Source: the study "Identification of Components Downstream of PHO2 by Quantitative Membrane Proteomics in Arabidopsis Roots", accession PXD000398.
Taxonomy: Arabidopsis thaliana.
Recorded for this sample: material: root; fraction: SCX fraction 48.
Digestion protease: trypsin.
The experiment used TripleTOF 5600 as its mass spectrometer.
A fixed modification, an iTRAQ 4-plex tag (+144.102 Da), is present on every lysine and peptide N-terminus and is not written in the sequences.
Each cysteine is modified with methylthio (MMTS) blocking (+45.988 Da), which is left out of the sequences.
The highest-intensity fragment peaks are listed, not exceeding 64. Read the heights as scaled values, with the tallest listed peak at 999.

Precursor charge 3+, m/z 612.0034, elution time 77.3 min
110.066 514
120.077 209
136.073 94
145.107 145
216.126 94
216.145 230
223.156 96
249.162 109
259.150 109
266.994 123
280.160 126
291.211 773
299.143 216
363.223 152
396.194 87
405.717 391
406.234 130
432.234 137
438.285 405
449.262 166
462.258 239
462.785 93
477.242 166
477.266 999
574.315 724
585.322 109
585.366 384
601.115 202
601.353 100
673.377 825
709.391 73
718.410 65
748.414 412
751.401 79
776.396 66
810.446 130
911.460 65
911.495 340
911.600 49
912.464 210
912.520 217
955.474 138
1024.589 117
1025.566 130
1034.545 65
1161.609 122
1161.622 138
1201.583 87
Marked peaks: 291.21 = y1 +K, 438.29 = y2 +F, 748.41 = y4 +YF, 911.50 = y5 +Y, 1161.62 = y7 +HI, 216.15 = b1 +A, 477.27 = b3 +FN, 574.32 = b4 +P, 673.38 = b5 +V, 810.45 = b6 +H, 405.72 = b6 2+, 462.26 = b7 2+ +I, 449.26 = a3, 136.07 = imm. Y
First choice: AFNPVHIYYFFK [99%]
Molecular formula: C88[13C]6H128N18[15N]2O18
Precursor error: +1.4 ppm
Intensity explained: 55%
Bonds covered: 9 of 11
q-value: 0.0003
Order not shown by the fragments: F2-N3, Y9-F10